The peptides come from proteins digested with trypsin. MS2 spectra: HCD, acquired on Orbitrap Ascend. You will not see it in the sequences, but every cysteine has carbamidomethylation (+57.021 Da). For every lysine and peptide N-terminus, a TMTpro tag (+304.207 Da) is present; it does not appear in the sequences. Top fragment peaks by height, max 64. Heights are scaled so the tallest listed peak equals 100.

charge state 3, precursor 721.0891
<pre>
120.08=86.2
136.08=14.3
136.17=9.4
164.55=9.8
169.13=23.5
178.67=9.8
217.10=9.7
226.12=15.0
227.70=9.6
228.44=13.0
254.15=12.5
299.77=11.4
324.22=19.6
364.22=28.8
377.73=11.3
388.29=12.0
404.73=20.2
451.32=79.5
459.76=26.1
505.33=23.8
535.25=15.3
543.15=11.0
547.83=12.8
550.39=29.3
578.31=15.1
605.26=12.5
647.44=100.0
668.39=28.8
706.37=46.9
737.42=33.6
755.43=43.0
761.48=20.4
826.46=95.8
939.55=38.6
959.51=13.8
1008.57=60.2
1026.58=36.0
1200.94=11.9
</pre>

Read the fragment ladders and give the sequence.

The precursor at m/z 721.0891, charge 3+, has a neutral mass of 2160.245 Da.

y series read C-terminus first; origin at water plus a proton (19.018):
y1 451.32: +432.30 = K(+304.21)
y2 550.39: +99.07 = V
y3 647.44: +97.05 = P
y4 761.48: +114.04 = N
Step from the last y ion to MH+: 1399.77 = an unresolved gap

b fragments, read from the N-terminus, starting with one proton (1.007):
b2 505.33: +504.32 = maybe L/I + S, or T + V, after taking off the terminal +304.21; order not shown
b3 668.39: +163.06 = Y
b4 755.43: +87.04 = S
b5 826.46: +71.03 = A
b6 939.55: +113.09 = L/I
b7 1026.58: +87.03 = S

Across the two ladders, b 1026.58 to the complement of y 761.48: 374.20 = an unresolved gap

From these steps alone: [gap 504.32]YSALS[gap 374.20]NPVK. Read L as L or I.

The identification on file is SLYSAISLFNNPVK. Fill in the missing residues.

- (tmtpro)-SL: calculated 504.323, observed 504.32
- LFN: calculated 374.195, observed 374.20
The whole peptide comes to 2160.244 Da, against 2160.245 measured.

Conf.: 0.99
Fragment annotation: imm. F = 120.08, imm. Y = 136.08, y3(2+) = 324.22, y1 = 451.32, b2 = 505.33, y2 = 550.39, y3 = 647.44, b3 = 668.39, b4-H2O = 737.42, b4 = 755.43, y4 = 761.48, b5 = 826.46, b6 = 939.55, b7-H2O = 1008.57, b7 = 1026.58